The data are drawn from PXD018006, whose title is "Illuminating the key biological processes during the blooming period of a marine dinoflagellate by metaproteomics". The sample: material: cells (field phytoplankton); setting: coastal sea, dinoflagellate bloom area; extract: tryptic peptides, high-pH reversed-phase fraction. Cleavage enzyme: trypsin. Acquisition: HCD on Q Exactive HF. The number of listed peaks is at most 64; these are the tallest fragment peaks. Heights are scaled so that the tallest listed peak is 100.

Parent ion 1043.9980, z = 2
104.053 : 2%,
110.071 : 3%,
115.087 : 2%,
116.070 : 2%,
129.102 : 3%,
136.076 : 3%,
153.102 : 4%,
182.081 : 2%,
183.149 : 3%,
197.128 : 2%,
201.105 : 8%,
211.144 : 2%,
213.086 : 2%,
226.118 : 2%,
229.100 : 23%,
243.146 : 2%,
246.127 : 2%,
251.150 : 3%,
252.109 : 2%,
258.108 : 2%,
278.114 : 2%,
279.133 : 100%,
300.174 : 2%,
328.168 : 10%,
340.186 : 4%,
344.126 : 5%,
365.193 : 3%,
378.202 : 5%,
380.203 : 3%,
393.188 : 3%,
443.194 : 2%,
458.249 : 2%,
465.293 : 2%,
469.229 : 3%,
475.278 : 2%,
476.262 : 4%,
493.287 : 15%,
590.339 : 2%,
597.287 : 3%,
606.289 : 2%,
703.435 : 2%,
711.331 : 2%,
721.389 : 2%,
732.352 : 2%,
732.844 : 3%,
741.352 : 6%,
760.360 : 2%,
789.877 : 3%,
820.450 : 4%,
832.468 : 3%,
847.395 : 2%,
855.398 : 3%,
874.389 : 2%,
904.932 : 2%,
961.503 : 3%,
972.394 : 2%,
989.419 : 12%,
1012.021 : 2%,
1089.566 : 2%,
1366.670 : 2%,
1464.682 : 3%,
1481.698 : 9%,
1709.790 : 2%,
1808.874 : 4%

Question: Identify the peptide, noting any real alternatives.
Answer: KNHLPLEEQNYDPMVPY
Certainty: 99%

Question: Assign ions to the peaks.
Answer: 104.053 (immonium M) | 110.071 (immonium H) | 136.076 (immonium Y) | 182.081 (y1) | 183.149 (internal-LP-CO) | 197.128 (internal-VP) | 201.105 (internal-PM-CO) | 211.144 (internal-LP) | 213.086 (internal-DP) | 226.118 (b2-NH3) | 229.100 (internal-PM) | 243.146 (b2) | 251.150 (internal-HL) | 252.109 (internal-NH) | 258.108 (internal-EQ) | 278.114 (internal-NY) | 279.133 (y2) | 328.168 (internal-PMV) | 340.186 (internal-PLE) | 344.126 (internal-DPM) | 365.193 (internal-NHL) | 378.202 (y3) | 380.203 (b3) | 443.194 (internal-DPMV) | 465.293 (a4) | 469.229 (internal-PLEE) | 475.278 (b4-H2O) | 476.262 (b4-NH3) | 493.287 (b4) | 590.339 (b5) | 597.287 (internal-PLEEQ) | 606.289 (y5) | 711.331 (internal-PLEEQN) | 732.352 (b12-H2O(2+)) | 732.844 (b12-NH3(2+)) | 741.352 (b12(2+)) | 789.877 (b13(2+)) | 832.468 (b7) | 855.398 (b14(2+)) | 904.932 (b15(2+)) | 961.503 (b8) | 1089.566 (b9) | 1366.670 (b11) | 1464.682 (b12-NH3) | 1481.698 (b12) | 1709.790 (b14) | 1808.874 (b15)

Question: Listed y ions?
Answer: y1, y2, y3 and y5.

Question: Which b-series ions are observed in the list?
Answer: b2, b3, b4, b5, b7, b8, b9, b11, b12, b13, b14 and b15.

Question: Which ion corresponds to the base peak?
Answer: m/z 279.133 is assigned as y2, that is, the last 2 residues (PY), charge 1+.